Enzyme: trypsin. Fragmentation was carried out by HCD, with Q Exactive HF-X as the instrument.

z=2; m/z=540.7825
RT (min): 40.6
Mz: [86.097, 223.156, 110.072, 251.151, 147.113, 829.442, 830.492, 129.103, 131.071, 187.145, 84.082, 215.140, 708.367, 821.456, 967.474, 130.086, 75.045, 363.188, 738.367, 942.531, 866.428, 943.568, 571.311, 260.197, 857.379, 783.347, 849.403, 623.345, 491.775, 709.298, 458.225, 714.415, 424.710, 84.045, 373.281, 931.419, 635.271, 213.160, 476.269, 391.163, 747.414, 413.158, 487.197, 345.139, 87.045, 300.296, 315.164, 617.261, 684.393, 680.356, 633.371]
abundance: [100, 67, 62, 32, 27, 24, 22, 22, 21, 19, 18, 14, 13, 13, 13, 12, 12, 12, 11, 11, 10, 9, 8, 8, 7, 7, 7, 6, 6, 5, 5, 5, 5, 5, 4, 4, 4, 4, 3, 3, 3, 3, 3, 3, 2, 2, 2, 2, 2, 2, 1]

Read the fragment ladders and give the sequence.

A neutral mass of 1079.550 Da follows from the precursor at m/z 540.7825 with charge 2+.

y series, read from the C-terminus, starting from water plus a proton (19.018):
y1 147.113: +128.095 = K
y3 363.188: +216.075 = perhaps C + L/I, or D + T, or E + S (order unknown)
y4 476.269: +113.081 = L/I
y5 623.345: +147.076 = F
y6 738.367: +115.022 = D
y7 866.428: +128.061 = Q
y8 967.474: +101.046 = T
What remains between the final y ion and the whole peptide (MH+)? 113.08 = L/I

From the N-terminus, the b series, with one proton (1.007) as its origin:
b2 215.140: +214.133 = perhaps L/I + T (order unknown)
b4 458.225: +243.085 = perhaps D + Q, or E + N, or G + W (order unknown)

Together the steps give LTQDFL{216.075}K, with each open stretch written as its mass. I and L are not distinguished.

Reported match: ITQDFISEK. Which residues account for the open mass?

The gap of 216.075 is SE, calculated 216.075.
Its calculated mass is 1079.550 Da, and the precursor gives 1079.550.

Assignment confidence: 0.99
Ions assigned:
m/z 86.097: immonium L/I
m/z 147.113: y1
m/z 129.103: y1-H2O
m/z 187.145: a2
m/z 84.082: immonium K-NH3
m/z 215.140: b2
m/z 967.474: y8
m/z 130.086: y1-NH3
m/z 363.188: y3
m/z 738.367: y6
m/z 866.428: y7
m/z 849.403: y7-NH3
m/z 623.345: y5
m/z 458.225: b4
m/z 424.710: y7-H2O++
m/z 84.045: immonium E-H2O
m/z 476.269: y4
m/z 391.163: int. QDF
m/z 345.139: int. TQD